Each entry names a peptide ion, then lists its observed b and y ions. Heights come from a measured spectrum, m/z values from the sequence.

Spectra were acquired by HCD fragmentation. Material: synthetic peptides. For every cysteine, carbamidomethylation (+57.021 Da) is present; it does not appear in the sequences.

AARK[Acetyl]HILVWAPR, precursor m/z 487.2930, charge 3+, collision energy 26
- m/z 931.58 (40) b8+
- m/z 854.52 (90) y7+
- m/z 832.52 (50) b7+
- m/z 741.44 (780) y6+
- m/z 719.43 (150) b6+
- m/z 659.40 (10) y10++
- m/z 628.36 (890) y5+
- m/z 606.35 (600) b5+
- m/z 594.85 (40) b10++
- m/z 559.34 (50) b9++
- m/z 529.29 (860) y4+
- m/z 469.29 (20) b4+
- m/z 466.30 (410) b8++
- m/z 427.77 (10) y7++
- m/z 416.76 (880) b7++
- m/z 371.22 (20) y6++
- m/z 360.22 (1000) b6++
- m/z 343.21 (170) y3+
- m/z 314.68 (40) y5++
- m/z 303.68 (480) b5++
- m/z 272.17 (50) y2+
- m/z 265.15 (10) y4++
- m/z 175.12 (30) y1+

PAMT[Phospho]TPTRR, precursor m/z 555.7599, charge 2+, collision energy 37
- m/z 630.37 (170) y5+
- m/z 529.32 (360) y4+
- m/z 315.69 (130) y5++
- m/z 300.14 (190) b3+
- m/z 175.12 (750) y1+
- m/z 169.10 (1000) b2+

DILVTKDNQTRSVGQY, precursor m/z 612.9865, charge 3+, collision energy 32
- m/z 1396.68 (20) y12+
- m/z 1295.63 (30) y11+
- m/z 1167.54 (170) y10+
- m/z 1052.51 (70) y9+
- m/z 938.47 (40) y8+
- m/z 828.44 (140) b15++
- m/z 810.41 (120) y7+
- m/z 804.92 (460) y14++
- m/z 785.44 (20) b7+
- m/z 764.41 (70) b14++
- m/z 748.38 (260) y13++
- m/z 735.90 (40) b13++
- m/z 709.36 (70) y6+
- m/z 698.84 (390) y12++
- m/z 686.36 (60) b12++
- m/z 648.32 (180) y11++
- m/z 642.85 (20) b11++
- m/z 542.32 (30) b5+
- m/z 466.23 (20) y4+
- m/z 441.27 (80) b4+
- m/z 367.16 (40) y3+
- m/z 342.20 (500) b3+
- m/z 310.14 (40) y2+
- m/z 229.12 (1000) b2+
- m/z 182.08 (680) y1+

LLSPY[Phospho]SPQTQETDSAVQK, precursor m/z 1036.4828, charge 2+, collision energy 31
- m/z 1418.68 (200) y13+
- m/z 1331.64 (500) y12+
- m/z 1106.53 (220) y10+
- m/z 1005.48 (100) y9+
- m/z 923.40 (360) y16++
- m/z 879.88 (1000) y15++
- m/z 877.43 (120) y8+
- m/z 748.38 (90) y7+
- m/z 666.33 (100) y12++
- m/z 647.34 (80) y6+
- m/z 532.31 (120) y5+
- m/z 445.28 (50) y4+
- m/z 374.24 (80) y3+
- m/z 314.21 (50) b3+
- m/z 275.17 (120) y2+
- m/z 227.18 (90) b2+
- m/z 147.11 (50) y1+

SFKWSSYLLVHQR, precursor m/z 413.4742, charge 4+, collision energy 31
- m/z 1102.60 (40) y9+
- m/z 1015.57 (70) y8+
- m/z 928.54 (50) y7+
- m/z 765.47 (230) y6+
- m/z 723.35 (50) b6+
- m/z 652.39 (820) y5+
- m/z 644.84 (70) y10++
- m/z 636.31 (120) b5+
- m/z 551.80 (90) y9++
- m/z 549.28 (100) b4+
- m/z 539.30 (1000) y4+
- m/z 508.29 (130) y8++
- m/z 472.93 (60) y11+++
- m/z 464.77 (160) y7++
- m/z 450.24 (30) b11+++
- m/z 440.24 (970) y3+
- m/z 383.24 (330) y6++
- m/z 363.20 (40) b3+
- m/z 326.70 (310) y5++
- m/z 310.18 (10) y7+++
- m/z 303.18 (290) y2+
- m/z 275.14 (30) b4++
- m/z 270.16 (280) y4++
- m/z 235.11 (70) b2+
- m/z 220.62 (320) y3++
- m/z 175.12 (240) y1+

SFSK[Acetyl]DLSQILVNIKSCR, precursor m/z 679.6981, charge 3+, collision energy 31
- m/z 1545.84 (40) y13+
- m/z 1317.73 (190) y11+
- m/z 1230.70 (80) y10+
- m/z 1102.64 (300) y9+
- m/z 1048.53 (40) b9+
- m/z 989.56 (680) y8+
- m/z 935.45 (30) b8+
- m/z 901.99 (970) y15++
- m/z 876.47 (540) y7+
- m/z 858.48 (370) y14++
- m/z 777.40 (700) y6+
- m/z 773.42 (1000) y13++
- m/z 715.91 (430) y12++
- m/z 663.36 (140) y5+
- m/z 659.37 (610) y11++
- m/z 615.85 (180) y10++
- m/z 551.82 (100) y9++
- m/z 550.28 (320) y4+
- m/z 495.28 (200) y8++
- m/z 438.74 (120) y7++
- m/z 422.18 (240) y3+
- m/z 389.21 (100) y6++
- m/z 332.18 (30) y5++
- m/z 322.14 (80) b3+
- m/z 235.11 (370) b2+
- m/z 175.12 (20) y1+

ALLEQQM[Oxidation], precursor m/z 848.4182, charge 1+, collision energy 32
- m/z 683.37 (227) b6+
- m/z 555.31 (216) b5+
- m/z 427.26 (284) b4+
- m/z 422.17 (330) y3+
- m/z 298.21 (477) b3+
- m/z 294.11 (602) y2+
- m/z 185.13 (659) b2+
- m/z 166.05 (1000) y1+

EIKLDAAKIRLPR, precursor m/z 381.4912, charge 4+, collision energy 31
- m/z 640.91 (20) y11++
- m/z 576.86 (280) y10++
- m/z 520.32 (460) y9++
- m/z 465.30 (20) y12+++
- m/z 462.81 (570) y8++
- m/z 450.28 (10) b12+++
- m/z 427.61 (170) y11+++
- m/z 427.29 (1000) y7++
- m/z 391.77 (860) y6++
- m/z 385.26 (90) y3+
- m/z 384.91 (60) y10+++
- m/z 347.22 (50) y9+++
- m/z 327.72 (340) y5++
- m/z 308.87 (370) y8+++
- m/z 285.20 (70) y7+++
- m/z 272.17 (50) y2+
- m/z 271.18 (30) y4++
- m/z 175.12 (100) y1+